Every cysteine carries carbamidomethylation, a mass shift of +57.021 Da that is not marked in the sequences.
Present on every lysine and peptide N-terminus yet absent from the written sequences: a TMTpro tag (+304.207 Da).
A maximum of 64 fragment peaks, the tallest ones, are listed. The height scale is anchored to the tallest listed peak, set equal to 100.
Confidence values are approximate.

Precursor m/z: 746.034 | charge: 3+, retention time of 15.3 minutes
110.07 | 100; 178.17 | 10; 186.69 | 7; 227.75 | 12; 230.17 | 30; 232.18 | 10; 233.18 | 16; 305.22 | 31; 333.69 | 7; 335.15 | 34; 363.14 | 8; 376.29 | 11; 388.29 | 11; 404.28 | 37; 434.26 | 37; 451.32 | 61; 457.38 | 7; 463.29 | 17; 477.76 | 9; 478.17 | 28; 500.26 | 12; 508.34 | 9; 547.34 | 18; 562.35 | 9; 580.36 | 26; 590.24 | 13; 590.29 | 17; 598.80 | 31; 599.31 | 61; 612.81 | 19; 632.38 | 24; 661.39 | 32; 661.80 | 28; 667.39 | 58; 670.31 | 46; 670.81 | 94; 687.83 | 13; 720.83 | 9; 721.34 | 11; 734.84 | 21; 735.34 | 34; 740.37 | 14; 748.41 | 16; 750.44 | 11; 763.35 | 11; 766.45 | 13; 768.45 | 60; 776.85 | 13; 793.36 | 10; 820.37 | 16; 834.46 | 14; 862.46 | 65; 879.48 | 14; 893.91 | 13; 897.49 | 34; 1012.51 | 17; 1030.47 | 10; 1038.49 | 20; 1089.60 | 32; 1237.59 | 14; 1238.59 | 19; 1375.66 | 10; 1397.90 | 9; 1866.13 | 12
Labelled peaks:
- y1, 451.32
- y2, 580.36
- y3, 667.39
- y4, 768.45
- y5, 897.49
- y6, 1012.51
- y9, 1237.59
- y10²⁺, 687.83
- b1, 434.26
- b2, 547.34
- b3, 661.39
- b4, 748.41
- b5, 862.46
- b6²⁺, 500.26
- b9²⁺, 612.81
- b10²⁺, 670.31
- b11²⁺, 734.84
- y2-H2O, 562.35
- y4-H2O, 750.44
- y5-H2O, 879.48
- b10-NH3²⁺, 661.80
- b12-NH3²⁺, 776.85
- b13-NH3²⁺, 820.37
- a5, 834.46
- precursor-NH3³⁺, 740.37
- int HD[Dehydrated]GA, 363.14
- immonium H, 110.07
- whole tag, 305.22
- b11²⁺ isotope, 735.34
- y9 isotope, 1238.59
Leading candidate: ELNSNHD[Dehydrated]GADETSEK
Confidence: 85%
Lower-ranked matches: none in contention
Modifications: dehydration on D7; Formula: C80[13C]14H148N22[15N]4O36; Explained intensity: 57%; Backbone bonds with an ion: 12 of 14; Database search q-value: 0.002; Protein's organism: Homo sapiens; Order not fixed by the main ion series: D7-A9

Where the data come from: The analysed material came from Homo sapiens. Experimental condition: material: cells. The digestion used trypsin. Tandem mass spectra were obtained by HCD.